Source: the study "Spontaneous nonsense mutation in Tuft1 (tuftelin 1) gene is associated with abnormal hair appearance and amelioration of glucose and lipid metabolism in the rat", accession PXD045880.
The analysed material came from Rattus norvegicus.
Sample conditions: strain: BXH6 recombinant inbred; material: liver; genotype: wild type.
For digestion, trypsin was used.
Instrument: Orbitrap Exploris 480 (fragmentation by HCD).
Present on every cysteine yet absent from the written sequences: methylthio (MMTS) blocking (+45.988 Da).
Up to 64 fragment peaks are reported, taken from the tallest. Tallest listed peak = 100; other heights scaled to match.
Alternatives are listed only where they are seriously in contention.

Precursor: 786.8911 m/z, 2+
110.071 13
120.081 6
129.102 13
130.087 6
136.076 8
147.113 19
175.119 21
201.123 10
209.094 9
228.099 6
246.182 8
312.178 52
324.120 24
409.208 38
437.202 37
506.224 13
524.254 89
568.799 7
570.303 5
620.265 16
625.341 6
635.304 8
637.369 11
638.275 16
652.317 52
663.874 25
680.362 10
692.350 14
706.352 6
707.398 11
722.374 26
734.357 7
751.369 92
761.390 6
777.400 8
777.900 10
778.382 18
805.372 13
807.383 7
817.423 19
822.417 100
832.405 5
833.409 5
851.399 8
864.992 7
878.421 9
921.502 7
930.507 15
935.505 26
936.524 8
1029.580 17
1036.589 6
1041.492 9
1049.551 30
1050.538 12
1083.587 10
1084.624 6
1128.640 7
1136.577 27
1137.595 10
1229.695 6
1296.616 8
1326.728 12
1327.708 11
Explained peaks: y1+ +R = 175.119, y2+ +H = 312.178, y4+ +PD = 524.254, y5+ +Q = 652.317, y7+ +AV = 822.417, y8+ +I = 935.505, y9+ +N = 1049.551, y10+ +S = 1136.577, y10++ = 568.799, y11++ +L = 625.341, b2+ +(-17.03)-QP = 209.094, b3+ +D = 324.120, b4+ +L = 437.202, b6+ +SN = 638.275, b7+ +I = 751.369, y6-NH3+ = 734.357, y13-H2O++ = 722.374, b5-H2O+ = 506.224, b6-H2O+ = 620.265, b8-NH3+ = 805.372, a4+ = 409.208, parent-H2O++ = 777.900, parent-NH3++ = 778.382, int(LS) = 201.123, immonium H = 110.071
Candidates:
#1 (-17.03)-QPDLSNIAVQPDHR (0.99)
Mods: cyclisation to pyroglutamate on the N-terminus; Theoretical neutral mass: 1571.7692 Da; Precursor mass error: -1.0 ppm; Share of listed intensity explained: 67%; Backbone bonds with an ion: 10 of 13; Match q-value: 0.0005; Source protein: Alpha-1,3-mannosyl-glycoprotein 2-beta-N-acetylglucosaminyltransferase (Mgat1, Q09325); Protein positions: 166-179; Precursor neutral mass: 1571.768 Da; Order not shown by the fragments: Q1-P2, A8-V9, P11-D12